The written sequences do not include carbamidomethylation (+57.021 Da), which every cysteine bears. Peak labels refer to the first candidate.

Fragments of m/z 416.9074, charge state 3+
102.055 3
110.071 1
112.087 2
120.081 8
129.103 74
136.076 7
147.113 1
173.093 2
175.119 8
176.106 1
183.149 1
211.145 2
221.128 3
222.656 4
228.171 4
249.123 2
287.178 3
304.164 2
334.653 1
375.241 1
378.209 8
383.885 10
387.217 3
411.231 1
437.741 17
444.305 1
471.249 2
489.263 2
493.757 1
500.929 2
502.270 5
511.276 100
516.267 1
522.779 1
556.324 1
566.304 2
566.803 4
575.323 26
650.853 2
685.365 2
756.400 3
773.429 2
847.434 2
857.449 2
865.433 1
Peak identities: 175.119 [y1 +R]; 444.305 [y3 +LR]; 222.656 [y3 2+]; 287.178 [y4 2+ +E]; 773.429 [y6 +AE]; 387.217 [y6 2+]; 437.741 [y7 2+ +T]; 511.276 [y8 2+ +F]; 575.323 [y9 2+ +K]; 383.885 [y9 3+]; 228.171 [b2 +VK]; 375.241 [b3 +F]; 556.324 [y4-NH3]; 685.365 [y5-NH3]; 756.400 [y6-NH3]; 378.209 [y6-H2O 2+]; 857.449 [y7-NH3]; 502.270 [y8-H2O 2+]; 211.145 [b2-NH3]; 411.231 [precursor-NH3 3+]; 173.093 [internal TA]; 221.128 [internal FT-CO]; 249.123 [internal FT]; 102.055 [imm(E)]; 112.087 [imm(R-NH3)]; 120.081 [imm(F)]
Possible identities:
  VKFTAEELRR 0.99
PTMs: none
Calculated monoisotopic mass: 1247.6986 Da
Error: +1.4 ppm
Bonds covered: 7 of 9
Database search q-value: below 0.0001
Observed mass: 1247.700 Da
Order taken from the database: A5-E6, L8-R9

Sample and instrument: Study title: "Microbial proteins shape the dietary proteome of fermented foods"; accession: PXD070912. Conditions of this sample: material: tempeh; extract: SDS lysate, S-Trap tryptic peptides. Digest: trypsin. Spectra were acquired by HCD fragmentation; the instrument was Orbitrap Exploris 480.